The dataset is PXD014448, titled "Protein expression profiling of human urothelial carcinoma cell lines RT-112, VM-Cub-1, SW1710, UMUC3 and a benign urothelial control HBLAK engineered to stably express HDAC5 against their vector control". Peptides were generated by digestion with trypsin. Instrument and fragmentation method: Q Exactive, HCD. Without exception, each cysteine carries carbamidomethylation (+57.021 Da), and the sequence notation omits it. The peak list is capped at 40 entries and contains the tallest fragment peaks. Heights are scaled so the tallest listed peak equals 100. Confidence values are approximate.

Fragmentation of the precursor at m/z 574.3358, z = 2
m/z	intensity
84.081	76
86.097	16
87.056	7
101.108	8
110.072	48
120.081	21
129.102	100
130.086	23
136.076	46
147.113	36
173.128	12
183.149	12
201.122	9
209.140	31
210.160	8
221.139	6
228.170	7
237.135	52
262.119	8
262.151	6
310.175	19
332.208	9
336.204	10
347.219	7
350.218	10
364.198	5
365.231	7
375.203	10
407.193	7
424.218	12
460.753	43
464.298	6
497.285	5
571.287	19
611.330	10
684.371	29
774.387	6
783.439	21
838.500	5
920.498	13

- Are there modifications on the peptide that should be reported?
  No.

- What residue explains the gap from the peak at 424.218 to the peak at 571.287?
  The separation is 147.069, consistent with phenylalanine (F) at residue mass 147.068.

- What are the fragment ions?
    129.102 y1-18
  84.081 imm(K-17)
  237.135 int. VH
  110.072 imm(H)
  136.076 imm(Y)
  460.753 y7^2
  147.113 y1
  209.140 int. VH-28
  684.371 y5
  130.086 y1-17
  120.081 imm(F)
  783.439 y6
  310.175 y2
  571.287 y4
  86.097 imm(L/I)
  920.498 y7
  424.218 y3
  350.218 int. HVI
  336.204 int. VHV
  375.203 int. IFN
  262.119 int. FN
  210.160 b2-18
  101.108 a1
  407.193 y3-17
  347.219 b3-18
  228.170 b2
  87.056 imm(N)
  365.231 b3
  464.298 b4
  838.500 b7
  497.285 int. HVIF

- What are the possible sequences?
  KVHVIFNYK (very strong, 99%)

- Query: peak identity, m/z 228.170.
  Ion: b2. m/z: 228.170. Corresponds to the first 2 residues (KV), charge 1+.

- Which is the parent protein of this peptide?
  Calreticulin (CALR, P27797), residues 143 to 151.